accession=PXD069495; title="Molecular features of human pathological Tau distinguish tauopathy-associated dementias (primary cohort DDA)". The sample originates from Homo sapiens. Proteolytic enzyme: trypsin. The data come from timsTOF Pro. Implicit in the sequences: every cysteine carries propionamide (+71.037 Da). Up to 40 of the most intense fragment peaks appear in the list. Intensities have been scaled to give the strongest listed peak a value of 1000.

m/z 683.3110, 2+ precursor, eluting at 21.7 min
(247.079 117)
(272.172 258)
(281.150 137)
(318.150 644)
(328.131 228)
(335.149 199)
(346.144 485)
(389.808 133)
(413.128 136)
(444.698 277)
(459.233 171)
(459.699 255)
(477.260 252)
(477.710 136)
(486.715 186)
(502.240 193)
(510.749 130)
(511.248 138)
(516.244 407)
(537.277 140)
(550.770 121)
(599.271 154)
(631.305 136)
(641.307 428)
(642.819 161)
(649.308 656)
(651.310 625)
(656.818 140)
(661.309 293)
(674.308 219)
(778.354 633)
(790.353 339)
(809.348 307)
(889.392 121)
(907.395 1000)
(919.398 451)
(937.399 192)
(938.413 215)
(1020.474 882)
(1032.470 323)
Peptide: (fo)-MSVIEEGDCKR
Estimated confidence: tentative, 45%
Alternative assignments: MS(fo)VIEEGDCKR [doubtful, 35%]
Localization is not certain.
Peak labels (top candidate): 907.395 = y7; 1020.474 = y8; 649.308 = y5; 318.150 = a3; 778.354 = y6; 346.144 = b3; 477.260 = y3; 328.131 = b3-H2O; 674.308 = precursor-H2O++; 459.233 = b4; 511.248 = y8++ 13C; 631.305 = y5-H2O; 510.749 = y8++; 889.392 = y7-H2O; 247.079 = b2